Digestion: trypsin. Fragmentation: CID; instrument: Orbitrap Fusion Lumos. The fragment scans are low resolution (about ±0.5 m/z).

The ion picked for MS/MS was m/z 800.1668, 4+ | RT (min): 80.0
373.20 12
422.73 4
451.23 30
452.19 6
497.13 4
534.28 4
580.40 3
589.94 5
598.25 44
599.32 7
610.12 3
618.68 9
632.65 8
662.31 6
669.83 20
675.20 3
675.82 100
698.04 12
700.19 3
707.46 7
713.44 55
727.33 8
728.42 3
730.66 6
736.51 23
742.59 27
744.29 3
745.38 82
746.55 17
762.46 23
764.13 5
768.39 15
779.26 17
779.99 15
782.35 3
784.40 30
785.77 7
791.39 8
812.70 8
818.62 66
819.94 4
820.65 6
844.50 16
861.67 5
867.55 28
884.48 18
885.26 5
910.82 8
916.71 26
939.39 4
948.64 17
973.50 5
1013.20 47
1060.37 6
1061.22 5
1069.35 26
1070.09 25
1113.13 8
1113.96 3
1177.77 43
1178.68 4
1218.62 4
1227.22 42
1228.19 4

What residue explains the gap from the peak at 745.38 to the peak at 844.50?
The two peaks differ by 99.12; this matches valine (V), residue mass 99.07.

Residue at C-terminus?
Lysine (K).

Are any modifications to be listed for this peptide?
Yes, this peptide carries a TMTpro tag on the N-terminus, a TMTpro tag on K1, oxidation on M18 and a TMTpro tag on K19.

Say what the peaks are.
mz,ion
451.23,y1+ +K[TMTpro]
598.25,y2+ +M[Oxidation]
745.38,y3+ +F
373.20,y3++
844.50,y4+ +V
422.73,y4++
973.50,y5+ +E
618.68,b5++
662.31,b6++ +S
698.04,b7++ +A
762.46,b8++ +E
819.94,b9++ +D
884.48,b10++ +E
948.64,b11++ +Q
1013.20,b12++ +E
1069.35,b13++ +L
1113.13,b14++ +S
1177.77,b15++ +E
1227.22,b16++ +V
727.33,y3-H2O+
452.19,y1+ 13C
599.32,y2+ 13C
746.55,y3+ 13C

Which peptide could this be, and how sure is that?
[TMTpro]-K[TMTpro]QQNESAEDEQELSEVFM[Oxidation]K[TMTpro]
Confidence: confident

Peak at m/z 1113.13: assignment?
m/z: 1113.13 | Ion: b14++ | Description: the first 14 residues (KQQNESAEDEQELS), charge 2+

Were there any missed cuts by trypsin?
Yes, 1; the enzyme did not cut after K1.

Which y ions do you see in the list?
y1, y2, y3, y4 and y5.

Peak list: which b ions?
b5, b6, b7, b8, b9, b10, b11, b12, b13, b14, b15 and b16.